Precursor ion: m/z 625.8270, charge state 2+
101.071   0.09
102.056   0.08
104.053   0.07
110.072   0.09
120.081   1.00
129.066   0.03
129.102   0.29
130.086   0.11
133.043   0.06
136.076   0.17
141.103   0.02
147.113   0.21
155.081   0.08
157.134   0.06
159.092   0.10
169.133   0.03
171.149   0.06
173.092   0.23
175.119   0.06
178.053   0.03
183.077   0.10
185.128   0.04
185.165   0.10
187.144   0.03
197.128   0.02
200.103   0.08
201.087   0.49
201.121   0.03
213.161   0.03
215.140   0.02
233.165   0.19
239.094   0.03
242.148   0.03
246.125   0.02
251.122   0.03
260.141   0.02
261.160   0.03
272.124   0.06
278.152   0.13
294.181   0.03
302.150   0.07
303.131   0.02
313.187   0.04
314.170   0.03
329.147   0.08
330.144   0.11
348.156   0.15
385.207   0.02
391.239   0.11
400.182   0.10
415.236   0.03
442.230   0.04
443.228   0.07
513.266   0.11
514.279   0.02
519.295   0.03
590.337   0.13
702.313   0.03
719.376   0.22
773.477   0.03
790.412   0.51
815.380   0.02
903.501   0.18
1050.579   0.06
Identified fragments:
147.113  y(1) +K
278.152  y(2) +M
391.239  y(3) +I
519.295  y(4) +Q
590.337  y(5) +A
719.376  y(6) +E
790.412  y(7) +A
903.501  y(8) +L
1050.579  y(9) +F
201.087  b(2) +EA
348.156  b(3) +F
129.102  y(1)-H2O
130.086  y(1)-NH3
260.141  y(2)-H2O
183.077  b(2)-H2O
330.144  b(3)-H2O
443.228  b(4)-H2O
102.056  a(1)
173.092  a(2)
157.134  int(LA-CO)
185.128  int(LA)
200.103  int(AQ)
233.165  int(FL-CO)
261.160  int(FL)
272.124  int(AEA)
313.187  int(AQI)
314.170  int(LAE)
329.147  int(EAQ)
385.207  int(LAEA)
400.182  int(AEAQ)
442.230  int(EAQI)
101.071  imm. Q
104.053  imm. M
120.081  imm. F
Putative peptide: EAFLAEAQIMK - confident
PTMs: none; Calculated mass: 1249.6377 Da; Explained intensity: 78%; Backbone bonds with an ion: 9 of 10; Protein match: Tyrosine-protein kinase (DPMN_083913, A0A9D3Y9P6); Protein positions: 288-298; Residues whose order the peaks leave open: E1-A2

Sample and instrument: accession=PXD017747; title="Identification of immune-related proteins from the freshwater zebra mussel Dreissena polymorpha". Species of origin: Dreissena polymorpha. Protein cleavage by trypsin. The instrument in this experiment was Q Exactive HF.